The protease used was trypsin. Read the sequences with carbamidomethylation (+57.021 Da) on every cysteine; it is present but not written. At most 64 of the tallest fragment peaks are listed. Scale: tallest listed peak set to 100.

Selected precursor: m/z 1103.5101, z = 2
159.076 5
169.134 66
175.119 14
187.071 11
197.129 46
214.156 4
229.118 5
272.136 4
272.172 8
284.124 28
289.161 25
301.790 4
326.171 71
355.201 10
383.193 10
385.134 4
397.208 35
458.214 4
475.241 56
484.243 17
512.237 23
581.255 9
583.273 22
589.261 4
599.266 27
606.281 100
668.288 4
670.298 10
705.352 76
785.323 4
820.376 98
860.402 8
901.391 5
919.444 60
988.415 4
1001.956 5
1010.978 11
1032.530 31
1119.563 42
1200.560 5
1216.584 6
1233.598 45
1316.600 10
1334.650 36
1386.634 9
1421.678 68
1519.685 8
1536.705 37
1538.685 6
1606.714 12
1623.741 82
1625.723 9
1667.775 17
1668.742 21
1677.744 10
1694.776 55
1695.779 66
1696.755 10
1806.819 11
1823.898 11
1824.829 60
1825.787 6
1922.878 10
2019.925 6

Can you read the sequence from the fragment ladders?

Neutral mass 2205.006 Da (precursor m/z 1103.5101, 2+).

y ions: C-terminus first, starting mass water plus a proton (19.018):
y1 175.119: +156.101 = R
y2 289.161: +114.042 = N
y3 475.241: +186.080 = W
y4 606.281: +131.040 = M
y5 705.352: +99.071 = V
y6 820.376: +115.024 = D
y7 919.444: +99.068 = V
y8 1032.530: +113.086 = L/I
y9 1119.563: +87.033 = S
y10 1233.598: +114.035 = N
y11 1334.650: +101.052 = T
y12 1421.678: +87.028 = S
y13 1536.705: +115.027 = D
y14 1623.741: +87.036 = S
y15 1694.776: +71.035 = A
y17 1922.878: +228.102 = a gap that may be D + L/I, or E + V, or M + P, or N + N (this step gives no order)
y18 2019.925: +97.047 = P
Subtract the last y ion from the whole peptide (MH+): 186.09 = a gap that may be W, or S + V (this step gives no order)

b ladder from the N-terminus, baseline proton = 1.007:
b? 187.071: +186.064 = a gap that may be W, or A + D, or E + G (this step gives no order)
b? 284.124: +97.053 = P
b? 383.193: +99.069 = V
b? 512.237: +129.044 = E
b? 583.273: +71.036 = A
b? 670.298: +87.025 = S
b? 785.323: +115.025 = D
b? 1386.634: +601.311 = a gap (residues unknown)

Partial sequence: (186.064 Da)PVEASDSTNSLVDVMWNR. I and L are not distinguished.

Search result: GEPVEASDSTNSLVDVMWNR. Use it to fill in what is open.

186.064 Da is GE, whose residues add up to 186.064.
The whole peptide comes to 2205.001 Da, against 2205.006 measured.

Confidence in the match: near certain, 99%
Peak labels: {"a2": 159.076, "int PV-CO": 169.134, "y1": 175.119, "b2": 187.071, "int PV": 197.129, "int VE": 229.118, "y2-NH3": 272.136, "b3": 284.124, "y2": 289.161, "int EPV": 326.171, "b4": 383.193, "int PVEA": 397.208, "y3-NH3": 458.214, "y3": 475.241, "a5": 484.243, "b5": 512.237, "b6": 583.273, "y4-NH3": 589.261, "int PVEASD": 599.266, "y4": 606.281, "b7": 670.298, "y5": 705.352, "b8": 785.323, "y6": 820.376, "y7": 919.444, "y18-NH3^2": 1001.956, "y8": 1032.530, "y9": 1119.563, "y10-NH3": 1216.584, "y10": 1233.598, "y11": 1334.650, "b14": 1386.634, "y12": 1421.678, "y13-NH3": 1519.685, "y13": 1536.705, "y14-NH3": 1606.714, "y14": 1623.741, "y15-NH3": 1677.744, "y15": 1694.776, "y15 M+1": 1695.779, "y17": 1922.878, "y18": 2019.925}